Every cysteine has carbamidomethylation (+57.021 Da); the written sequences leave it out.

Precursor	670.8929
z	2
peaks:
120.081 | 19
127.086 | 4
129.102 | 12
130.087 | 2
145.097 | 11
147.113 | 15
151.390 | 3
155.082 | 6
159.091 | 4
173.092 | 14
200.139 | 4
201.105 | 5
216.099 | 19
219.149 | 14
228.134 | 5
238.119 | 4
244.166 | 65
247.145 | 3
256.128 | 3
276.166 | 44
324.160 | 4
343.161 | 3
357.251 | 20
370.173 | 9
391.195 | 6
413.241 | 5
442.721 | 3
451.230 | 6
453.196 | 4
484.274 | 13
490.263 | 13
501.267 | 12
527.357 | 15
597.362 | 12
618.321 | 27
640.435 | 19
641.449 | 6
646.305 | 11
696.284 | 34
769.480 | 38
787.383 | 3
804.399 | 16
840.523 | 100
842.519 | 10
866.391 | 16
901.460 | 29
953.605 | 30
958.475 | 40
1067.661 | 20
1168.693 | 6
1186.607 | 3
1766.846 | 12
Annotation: y1 +K 147.113; y2 +P 244.166; y3 +L 357.251; y5 +GL 527.357; y6 +L 640.435; y7 +E 769.480; y8 +A 840.523; y9 +L 953.605; y11 +TN 1168.693; b2 +AT 173.092; b5 +TNL 501.267; y1-H2O 129.102; y1-NH3 130.087; b2-H2O 155.082; b3-H2O 256.128; b4-H2O 370.173; a2 145.097; int NL-CO 200.139; int TN 216.099; int NL 228.134; int ELGL 413.241
Possible sequences: {"ATTNLAELGLLPK": "almost certain"}
Modifications: none
Intensity explained: 51%
Cleavages seen: 9 of 12
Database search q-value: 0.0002
Taxon: Trichoplusia ni

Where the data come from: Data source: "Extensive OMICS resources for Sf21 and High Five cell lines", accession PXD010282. Species listed for the study: Spodoptera frugiperda and Trichoplusia ni. Experimental condition: strain: High Five; material: cells; extract: tryptic peptides, high pH reversed-phase prefractionated; method: MaxQuant Andromeda peak list, HCD FTMS. The proteins were cleaved with trypsin. Peaks come from MaxQuant's processed lists, in which most multiply charged fragments are given as 1+.